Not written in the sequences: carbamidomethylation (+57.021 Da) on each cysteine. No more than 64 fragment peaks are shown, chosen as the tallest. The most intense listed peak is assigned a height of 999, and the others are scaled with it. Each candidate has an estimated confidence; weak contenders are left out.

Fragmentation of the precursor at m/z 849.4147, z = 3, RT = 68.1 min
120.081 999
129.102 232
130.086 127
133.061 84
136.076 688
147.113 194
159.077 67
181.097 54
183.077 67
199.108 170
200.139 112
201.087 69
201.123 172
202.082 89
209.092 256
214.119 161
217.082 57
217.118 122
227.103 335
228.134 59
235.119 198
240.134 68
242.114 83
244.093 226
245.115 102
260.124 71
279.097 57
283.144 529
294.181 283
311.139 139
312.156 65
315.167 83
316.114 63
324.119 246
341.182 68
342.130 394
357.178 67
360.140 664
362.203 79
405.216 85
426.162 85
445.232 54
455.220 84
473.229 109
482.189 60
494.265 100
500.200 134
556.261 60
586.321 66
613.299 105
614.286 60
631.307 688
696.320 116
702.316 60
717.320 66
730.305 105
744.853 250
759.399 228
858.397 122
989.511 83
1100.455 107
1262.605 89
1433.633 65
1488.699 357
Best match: (ac)-TTDITGTVNLPEGTDMVKPGDNTK, low
Fragment annotation: 147.113 y1, 362.203 y3, 631.307 y6, 759.399 y7, 989.511 y9, 1262.605 y12, 1488.699 y14, 744.853 y14(2+), 245.115 b2, 360.140 b3, 473.229 b4, 129.102 y1-H2O, 130.086 y1-NH3, 613.299 y6-H2O, 227.103 b2-H2O, 342.130 b3-H2O, 556.261 b5-H2O, 217.118 a2, 445.232 a4, 242.114 TGT-H2O internal, 260.124 TGT internal, 315.167 TVN internal, 500.200 PEGTD internal

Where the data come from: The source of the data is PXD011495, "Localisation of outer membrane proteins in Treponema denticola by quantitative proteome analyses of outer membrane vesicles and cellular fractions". Organism: Treponema denticola ATCC 35405. Conditions of this sample: strain: ATCC 35405. Proteins were subjected to digestion with trypsin. Mass spectrometer used: Q Exactive.